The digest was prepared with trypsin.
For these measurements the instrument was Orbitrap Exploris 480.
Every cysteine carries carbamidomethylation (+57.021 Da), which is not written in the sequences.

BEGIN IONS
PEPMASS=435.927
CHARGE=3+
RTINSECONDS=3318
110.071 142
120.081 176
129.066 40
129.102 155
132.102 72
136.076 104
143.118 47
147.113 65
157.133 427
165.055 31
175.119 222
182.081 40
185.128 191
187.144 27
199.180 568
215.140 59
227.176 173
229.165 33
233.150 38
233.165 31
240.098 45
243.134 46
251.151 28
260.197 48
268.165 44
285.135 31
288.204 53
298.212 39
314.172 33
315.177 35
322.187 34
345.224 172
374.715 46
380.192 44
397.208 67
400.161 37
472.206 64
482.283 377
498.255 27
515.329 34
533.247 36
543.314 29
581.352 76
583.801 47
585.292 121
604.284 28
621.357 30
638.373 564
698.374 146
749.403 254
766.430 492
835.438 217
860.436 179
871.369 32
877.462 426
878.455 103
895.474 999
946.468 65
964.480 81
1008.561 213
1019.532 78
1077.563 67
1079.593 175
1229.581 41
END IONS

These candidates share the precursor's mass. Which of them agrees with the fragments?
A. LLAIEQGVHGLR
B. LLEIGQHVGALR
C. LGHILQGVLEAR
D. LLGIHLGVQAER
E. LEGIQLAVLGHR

Answer: A

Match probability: 0.99
Matched peaks: 895.47 -> y8, 199.18 -> a2, 638.37 -> y6, 766.43 -> y7, 157.13 -> int LA-CO, 877.46 -> y8-H2O, 482.28 -> y4, 749.40 -> y7-NH3, 175.12 -> y1, 1008.56 -> y9, 185.13 -> int LA, 1079.59 -> y10, 227.18 -> b2, 345.22 -> y3, 110.07 -> H immonium, 878.46 -> y8-NH3, 581.35 -> y5, 215.14 -> int IE-CO, 288.20 -> y2, 243.13 -> int IE, 298.21 -> b3, 314.17 -> int AIE